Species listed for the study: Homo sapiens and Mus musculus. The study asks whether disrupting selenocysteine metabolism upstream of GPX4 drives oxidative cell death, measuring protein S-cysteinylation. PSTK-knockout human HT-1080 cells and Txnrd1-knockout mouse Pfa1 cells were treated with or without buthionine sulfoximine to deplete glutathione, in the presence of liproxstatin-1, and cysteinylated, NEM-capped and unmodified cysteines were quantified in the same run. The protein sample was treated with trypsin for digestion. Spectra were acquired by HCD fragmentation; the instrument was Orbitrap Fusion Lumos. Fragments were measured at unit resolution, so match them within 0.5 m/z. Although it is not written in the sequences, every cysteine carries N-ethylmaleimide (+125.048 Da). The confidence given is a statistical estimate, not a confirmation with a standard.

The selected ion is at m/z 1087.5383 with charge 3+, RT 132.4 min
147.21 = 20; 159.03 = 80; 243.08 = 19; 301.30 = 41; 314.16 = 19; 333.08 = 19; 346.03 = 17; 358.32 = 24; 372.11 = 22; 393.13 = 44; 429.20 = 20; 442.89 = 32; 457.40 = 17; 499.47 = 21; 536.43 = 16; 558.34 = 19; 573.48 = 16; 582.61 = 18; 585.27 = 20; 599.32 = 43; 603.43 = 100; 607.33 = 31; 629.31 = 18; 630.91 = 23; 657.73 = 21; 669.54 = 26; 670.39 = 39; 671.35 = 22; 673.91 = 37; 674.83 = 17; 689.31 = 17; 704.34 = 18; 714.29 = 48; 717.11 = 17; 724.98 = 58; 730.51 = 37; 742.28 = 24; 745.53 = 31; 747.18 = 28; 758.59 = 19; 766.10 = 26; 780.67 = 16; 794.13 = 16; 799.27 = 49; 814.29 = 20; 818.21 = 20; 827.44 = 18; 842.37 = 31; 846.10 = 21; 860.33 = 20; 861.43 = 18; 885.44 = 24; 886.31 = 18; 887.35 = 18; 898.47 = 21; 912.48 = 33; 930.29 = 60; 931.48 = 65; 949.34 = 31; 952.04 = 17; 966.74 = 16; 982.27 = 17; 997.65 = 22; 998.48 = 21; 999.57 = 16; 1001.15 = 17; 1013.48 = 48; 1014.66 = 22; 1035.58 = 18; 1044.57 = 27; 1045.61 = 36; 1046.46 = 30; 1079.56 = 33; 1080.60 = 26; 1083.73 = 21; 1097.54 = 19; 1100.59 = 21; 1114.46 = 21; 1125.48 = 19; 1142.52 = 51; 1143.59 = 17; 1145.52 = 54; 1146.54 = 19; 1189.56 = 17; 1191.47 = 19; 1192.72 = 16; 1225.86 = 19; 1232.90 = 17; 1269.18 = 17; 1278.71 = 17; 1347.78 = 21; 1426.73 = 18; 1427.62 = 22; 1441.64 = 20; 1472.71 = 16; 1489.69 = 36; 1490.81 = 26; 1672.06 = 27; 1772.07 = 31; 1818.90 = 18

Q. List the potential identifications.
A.
  LDNNKELAFFANALEEVSIETIEAGFM[Oxidation]TK, secure

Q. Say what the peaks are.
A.
147.21: y1
429.20: a4
585.27: b5
599.32: y5
670.39: y6
671.35: y6 M+1
689.31: b12++
714.29: b6
724.98: b13++
799.27: y7
827.44: b7
846.10: b15++
898.47: b8
912.48: y8
1013.48: y9
1014.66: y9 M+1
1045.61: b9
1046.46: b9 M+1
1125.48: y10-NH3
1142.52: y10
1143.59: y10 M+1
1192.72: b10
1441.64: y13

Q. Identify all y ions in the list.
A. y1, y5, y6, y7, y8, y9, y10 and y13.

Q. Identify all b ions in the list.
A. b5, b6, b7, b8, b9, b10, b12, b13 and b15.